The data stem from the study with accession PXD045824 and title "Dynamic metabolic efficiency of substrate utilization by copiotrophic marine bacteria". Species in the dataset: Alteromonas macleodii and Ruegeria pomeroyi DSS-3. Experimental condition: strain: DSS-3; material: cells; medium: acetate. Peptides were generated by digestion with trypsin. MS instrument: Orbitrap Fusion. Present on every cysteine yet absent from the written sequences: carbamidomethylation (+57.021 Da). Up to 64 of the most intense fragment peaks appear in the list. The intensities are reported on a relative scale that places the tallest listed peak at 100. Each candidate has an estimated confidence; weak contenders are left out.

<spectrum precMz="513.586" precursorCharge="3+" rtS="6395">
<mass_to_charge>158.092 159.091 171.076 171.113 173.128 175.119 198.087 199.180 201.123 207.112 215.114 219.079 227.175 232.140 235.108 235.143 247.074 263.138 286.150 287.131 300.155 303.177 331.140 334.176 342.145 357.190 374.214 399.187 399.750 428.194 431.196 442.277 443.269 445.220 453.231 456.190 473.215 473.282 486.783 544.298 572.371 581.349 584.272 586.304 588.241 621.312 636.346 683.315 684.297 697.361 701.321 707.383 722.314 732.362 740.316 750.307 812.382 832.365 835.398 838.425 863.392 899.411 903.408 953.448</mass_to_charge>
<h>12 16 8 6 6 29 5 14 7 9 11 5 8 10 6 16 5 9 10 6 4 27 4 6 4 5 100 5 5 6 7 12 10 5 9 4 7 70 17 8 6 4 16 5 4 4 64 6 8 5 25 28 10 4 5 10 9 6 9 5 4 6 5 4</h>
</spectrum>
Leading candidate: WGSAALDMAYVAAGR, 99%
Monoisotopic mass: 1537.7347 Da; Bonds covered: 11 of 14; Protein match: Inositol-1-monophosphatase (SPO3012, Q5LP40); Residues: 187-201; Observed mass: 1537.736 Da; Residues whose order the peaks leave open: W1-S3
Peaks accounted for:
ion	m/z
y4	374.214
y5	473.282
y6	636.346
y1	175.119
y7	707.383
y3	303.177
b7	701.321
internal-YV-CO	235.143
Imm-W	159.091
y1-NH3	158.092
y2-NH3	215.114
y2	232.140
y3-NH3	286.150
internal-AY-CO	207.112
internal-YV	263.138
internal-ALDM	431.196
b5	473.215
internal-AY	235.108
internal-VA	171.113
b7-H2O	683.315
internal-AYV	334.176
b8	832.365
y8	838.425
internal-DM	247.074
b9	903.408
y4-NH3	357.190
a5	445.220
internal-DM-CO	219.079
internal-ALD	300.155
y9	953.448
b3	331.140